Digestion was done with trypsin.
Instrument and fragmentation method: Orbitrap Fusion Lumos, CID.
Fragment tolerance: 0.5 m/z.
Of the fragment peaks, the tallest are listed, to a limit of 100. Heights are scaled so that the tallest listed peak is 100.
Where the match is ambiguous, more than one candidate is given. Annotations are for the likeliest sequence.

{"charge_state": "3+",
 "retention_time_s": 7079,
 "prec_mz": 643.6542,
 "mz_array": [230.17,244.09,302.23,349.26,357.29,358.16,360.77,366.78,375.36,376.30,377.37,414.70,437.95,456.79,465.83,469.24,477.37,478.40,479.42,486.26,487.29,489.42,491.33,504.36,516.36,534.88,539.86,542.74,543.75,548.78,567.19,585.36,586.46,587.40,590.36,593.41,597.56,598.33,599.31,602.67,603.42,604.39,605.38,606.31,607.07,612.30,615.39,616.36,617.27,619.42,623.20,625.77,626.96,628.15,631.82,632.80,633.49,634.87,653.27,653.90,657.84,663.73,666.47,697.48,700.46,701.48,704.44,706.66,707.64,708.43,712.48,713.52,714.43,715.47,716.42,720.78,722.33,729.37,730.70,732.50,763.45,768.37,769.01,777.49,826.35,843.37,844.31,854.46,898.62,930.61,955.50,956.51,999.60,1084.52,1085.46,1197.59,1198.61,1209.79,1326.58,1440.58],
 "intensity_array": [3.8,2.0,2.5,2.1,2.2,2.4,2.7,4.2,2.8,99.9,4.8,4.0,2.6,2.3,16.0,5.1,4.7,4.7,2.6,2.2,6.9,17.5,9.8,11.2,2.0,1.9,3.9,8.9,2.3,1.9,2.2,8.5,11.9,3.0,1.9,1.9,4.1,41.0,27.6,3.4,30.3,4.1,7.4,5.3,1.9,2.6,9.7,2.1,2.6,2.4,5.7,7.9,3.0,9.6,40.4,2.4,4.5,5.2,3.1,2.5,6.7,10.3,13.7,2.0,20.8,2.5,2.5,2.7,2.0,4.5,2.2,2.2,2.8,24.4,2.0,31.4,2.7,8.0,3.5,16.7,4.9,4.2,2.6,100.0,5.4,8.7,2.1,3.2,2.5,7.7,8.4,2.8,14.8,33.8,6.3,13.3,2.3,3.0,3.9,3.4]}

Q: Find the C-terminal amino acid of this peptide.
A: Lysine (K)

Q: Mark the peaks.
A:
376.30  y1
489.42  y2
603.42  y3
302.23  y3(2+)
732.50  y4
366.78  y4(2+)
666.47  y9(2+)
469.24  b4
598.33  b5
826.35  b7
955.50  b8
1084.52  b9
542.74  b9(2+)
1197.59  b10
1326.58  b11
663.73  b11(2+)
1440.58  b12
720.78  b12(2+)
777.49  b13(2+)
585.36  y3-H2O
586.46  y3-NH3
715.47  y4-NH3
377.37  y1 iso1
587.40  y3-NH3 iso1
604.39  y3 iso1
716.42  y4-NH3 iso1
1085.46  b9 iso1
1198.61  b10 iso1

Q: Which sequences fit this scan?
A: DPQQEPMEEIENLK[TMT6plex]
Chance of being right: 98%

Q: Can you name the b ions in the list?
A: b4, b5, b7, b8, b9, b10, b11, b12 and b13.